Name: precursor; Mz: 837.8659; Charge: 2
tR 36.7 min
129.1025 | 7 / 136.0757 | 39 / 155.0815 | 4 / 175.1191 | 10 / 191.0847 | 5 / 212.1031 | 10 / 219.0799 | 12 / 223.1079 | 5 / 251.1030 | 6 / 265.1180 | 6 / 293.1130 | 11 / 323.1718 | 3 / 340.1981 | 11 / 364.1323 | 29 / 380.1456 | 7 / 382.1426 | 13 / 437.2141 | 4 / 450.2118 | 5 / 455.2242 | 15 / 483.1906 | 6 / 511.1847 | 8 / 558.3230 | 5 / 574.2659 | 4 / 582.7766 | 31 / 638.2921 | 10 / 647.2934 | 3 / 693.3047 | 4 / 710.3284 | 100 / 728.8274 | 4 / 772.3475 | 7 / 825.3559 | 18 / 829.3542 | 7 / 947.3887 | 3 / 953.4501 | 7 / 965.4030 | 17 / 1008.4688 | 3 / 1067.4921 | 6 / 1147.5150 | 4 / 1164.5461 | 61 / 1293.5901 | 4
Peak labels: 175.1191 (y1); 450.2118 (y4); 710.3284 (y6); 825.3559 (y7); 953.4501 (y8); 1067.4921 (y9); 1164.5461 (y10); 582.7766 (y10 2+); 1293.5901 (y11); 647.2934 (y11 2+); 728.8274 (y12 2+); 772.3475 (y13 2+); 219.0799 (b2); 382.1426 (b3); 511.1847 (b4); 965.4030 (b8); 693.3047 (y6-NH3); 1147.5150 (y10-NH3); 574.2659 (y10-NH3 2+); 638.2921 (y11-H2O 2+); 364.1323 (b3-H2O); 947.3887 (b8-H2O); 191.0847 (a2); 483.1906 (a4); 829.3542 (prec-NH3 2+); 212.1031 (internal PN); 223.1079 (internal SY-CO); 251.1030 (internal SY); 265.1180 (internal YE-CO); 293.1130 (internal YE); 340.1981 (internal PNK); 380.1456 (internal SYE); 455.2242 (internal PNKD); 136.0757 (imm(Y))
Candidates:
* MSYEPNKDPYGSMR 99%
PTMs: none | Calculated monoisotopic mass: 1673.7178 Da | Precursor mass error: -0.3 ppm | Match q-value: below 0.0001 | From protein: AT-rich interactive domain-containing protein 1A (Arid1a, A2BH40) | Protein positions: 1225-1238 | Precursor neutral mass: 1673.717 Da | Order taken from the database: P9-Y10, G11-M13

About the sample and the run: Sample: Mus musculus. Conditions of this sample: material: nuclear extract; extract: GFP-trap immunoprecipitate. Protease: trypsin. The peptide ions were fragmented by HCD; the mass spectrometer was Q Exactive HF-X.